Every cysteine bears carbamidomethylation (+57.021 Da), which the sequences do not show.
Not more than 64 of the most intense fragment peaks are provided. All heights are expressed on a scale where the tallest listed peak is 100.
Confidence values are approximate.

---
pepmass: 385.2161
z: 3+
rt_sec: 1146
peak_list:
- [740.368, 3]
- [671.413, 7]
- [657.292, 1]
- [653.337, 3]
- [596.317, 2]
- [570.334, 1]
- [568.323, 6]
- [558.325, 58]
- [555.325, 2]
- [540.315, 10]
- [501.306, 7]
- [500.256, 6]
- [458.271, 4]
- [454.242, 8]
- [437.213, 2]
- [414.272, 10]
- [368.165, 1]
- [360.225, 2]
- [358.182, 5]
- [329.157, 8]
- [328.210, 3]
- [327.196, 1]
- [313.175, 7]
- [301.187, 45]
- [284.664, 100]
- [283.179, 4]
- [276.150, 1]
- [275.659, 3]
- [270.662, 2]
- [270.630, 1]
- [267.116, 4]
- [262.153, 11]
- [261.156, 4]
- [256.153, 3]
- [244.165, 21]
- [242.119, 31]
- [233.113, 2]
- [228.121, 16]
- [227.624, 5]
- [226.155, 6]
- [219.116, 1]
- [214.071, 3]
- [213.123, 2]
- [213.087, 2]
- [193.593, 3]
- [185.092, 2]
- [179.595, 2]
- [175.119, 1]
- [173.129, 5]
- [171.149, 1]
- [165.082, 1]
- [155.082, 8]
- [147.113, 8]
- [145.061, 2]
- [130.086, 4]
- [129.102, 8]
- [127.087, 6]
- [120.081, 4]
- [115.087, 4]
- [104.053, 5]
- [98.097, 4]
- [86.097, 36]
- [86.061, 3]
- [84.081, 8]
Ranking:
* GDRGPIGSIGPK (prob. 99%)
Elemental formula: C49H84N16O16
Matched intensity: 57%
Organism: Homo sapiens
Measured neutral mass: 1152.626 Da
Order not fixed by the main ion series: G1-R3
Fragment assignments: 84.081 is immonium K-NH3 | 86.097 is immonium L/I | 127.087 is int GP-CO | 129.102 is y1-H2O | 130.086 is y1-NH3 | 145.061 is a2 | 147.113 is y1 | 155.082 is int GP | 165.082 is b3++ | 193.593 is b4++ | 226.155 is y2-H2O | 233.113 is b5-H2O++ | 242.119 is b5++ | 244.165 is y2 | 270.662 is y6-H2O++ | 283.179 is y3-H2O | 301.187 is y3 | 329.157 is b3 | 368.165 is b4-H2O | 414.272 is y4 | 501.306 is y5 | 540.315 is y6-H2O | 558.325 is y6 | 568.323 is a6 | 596.317 is b6 | 653.337 is b7 | 671.413 is y7 | 740.368 is b8

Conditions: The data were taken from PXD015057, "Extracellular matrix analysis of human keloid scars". The sample under study is from Homo sapiens. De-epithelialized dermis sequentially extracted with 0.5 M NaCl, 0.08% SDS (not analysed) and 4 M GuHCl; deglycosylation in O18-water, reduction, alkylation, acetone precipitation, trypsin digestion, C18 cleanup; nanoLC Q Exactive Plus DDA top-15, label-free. Experimental condition: material: dermis (de-epithelialized skin); extract: 4 M guanidine hydrochloride (integral ECM fraction). Proteins were cut into peptides with trypsin.